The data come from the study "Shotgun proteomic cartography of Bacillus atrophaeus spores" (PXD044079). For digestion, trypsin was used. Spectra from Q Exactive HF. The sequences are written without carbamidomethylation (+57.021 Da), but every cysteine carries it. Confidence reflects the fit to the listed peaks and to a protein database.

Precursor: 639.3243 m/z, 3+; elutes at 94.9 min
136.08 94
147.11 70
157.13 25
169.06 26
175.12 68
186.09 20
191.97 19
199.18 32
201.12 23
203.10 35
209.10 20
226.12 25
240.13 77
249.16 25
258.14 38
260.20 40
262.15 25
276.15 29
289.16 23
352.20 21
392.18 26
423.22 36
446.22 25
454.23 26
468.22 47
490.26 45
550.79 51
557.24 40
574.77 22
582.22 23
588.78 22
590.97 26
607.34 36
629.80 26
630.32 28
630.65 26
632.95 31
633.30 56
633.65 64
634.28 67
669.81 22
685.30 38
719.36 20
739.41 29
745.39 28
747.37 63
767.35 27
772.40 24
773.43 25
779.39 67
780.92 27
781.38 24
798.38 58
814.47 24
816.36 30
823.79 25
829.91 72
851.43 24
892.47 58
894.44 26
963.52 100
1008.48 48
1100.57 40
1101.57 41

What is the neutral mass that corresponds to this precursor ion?
1914.951 Da [(m/z − 1.00728) × 3].

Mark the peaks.
147.11 y1, 240.13 b2-H2O, 258.14 b2, 276.15 y2, 423.22 y3, 468.22 b9-H2O 2+, 550.79 y10 2+, 557.24 b5-H2O, 607.34 y5, 633.65 parent-NH3 3+, 747.37 b15 2+, 779.39 y7, 798.38 b8-H2O, 829.91 y16 2+, 892.47 y8, 963.52 y9, 1100.57 y10, 1101.57 y10 13C

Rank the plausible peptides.
EKGMEAAVHAIGDLAFEK, 0.99

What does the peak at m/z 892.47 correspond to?
The annotation at m/z 892.47 is y8, which stands for the last 8 residues (IGDLAFEK), charge 1+.

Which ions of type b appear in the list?
b2 and b15.

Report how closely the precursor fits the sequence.
Expected m/z 639.3243; deviation +0.1 ppm.